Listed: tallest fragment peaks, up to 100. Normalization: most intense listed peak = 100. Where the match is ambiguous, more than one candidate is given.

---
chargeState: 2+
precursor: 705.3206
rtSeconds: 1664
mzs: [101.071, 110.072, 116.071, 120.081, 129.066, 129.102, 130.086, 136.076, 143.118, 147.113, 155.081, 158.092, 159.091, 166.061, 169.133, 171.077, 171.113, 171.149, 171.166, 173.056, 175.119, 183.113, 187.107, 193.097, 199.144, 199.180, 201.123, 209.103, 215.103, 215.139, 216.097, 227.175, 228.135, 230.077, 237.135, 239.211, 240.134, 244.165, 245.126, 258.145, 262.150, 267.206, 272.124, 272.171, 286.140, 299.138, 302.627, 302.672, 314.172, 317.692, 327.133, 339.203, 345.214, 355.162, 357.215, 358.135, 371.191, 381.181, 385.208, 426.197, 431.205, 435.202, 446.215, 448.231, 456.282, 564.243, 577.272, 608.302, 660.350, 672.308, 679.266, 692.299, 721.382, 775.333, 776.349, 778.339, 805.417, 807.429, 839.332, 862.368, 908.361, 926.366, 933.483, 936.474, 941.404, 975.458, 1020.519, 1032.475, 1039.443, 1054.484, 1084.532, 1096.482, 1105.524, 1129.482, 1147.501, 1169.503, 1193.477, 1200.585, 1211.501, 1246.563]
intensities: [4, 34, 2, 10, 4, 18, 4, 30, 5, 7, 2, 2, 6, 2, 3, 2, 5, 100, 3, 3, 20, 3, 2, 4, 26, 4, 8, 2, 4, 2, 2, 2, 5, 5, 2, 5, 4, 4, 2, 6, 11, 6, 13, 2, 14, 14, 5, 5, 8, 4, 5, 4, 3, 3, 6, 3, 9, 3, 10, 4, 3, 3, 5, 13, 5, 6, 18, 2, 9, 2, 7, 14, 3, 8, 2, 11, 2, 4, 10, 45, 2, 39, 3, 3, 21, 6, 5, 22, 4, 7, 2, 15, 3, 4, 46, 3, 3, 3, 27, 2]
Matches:
  VVDGLSM[Oxidation]DEWSR, firm, 99%
Precursor mass error: -1.9 ppm
Measured neutral mass: 1408.627 Da
Peak labels:
mz,ion
175.12,y1
262.15,y2
448.23,y3
577.27,y4
692.30,y5
839.33,y6
926.37,y7
1039.44,y8
1096.48,y9
1211.50,y10
199.14,b2
314.17,b3
371.19,b4
158.09,y1-NH3
245.13,y2-NH3
431.21,y3-NH3
775.33,y6-CH4SO
862.37,y7-CH4SO
908.36,y7-H2O
975.46,y8-CH4SO
1032.48,y9-CH4SO
1147.50,y10-CH4SO
1193.48,y10-H2O
1246.56,y11-CH4SO
171.15,a2
240.13,internal GLS-H2O
258.15,internal GLS
272.12,internal VDG
286.14,internal DGL
385.21,internal VDGL
159.09,Imm-W

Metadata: The sample was sourced from Echinococcus multilocularis. Sample conditions: material: metacestode vesicle tissue; method: nanoLC C18, Q Exactive, data-dependent label-free. Protease: trypsin. The technique used to fragment the peptides was HCD.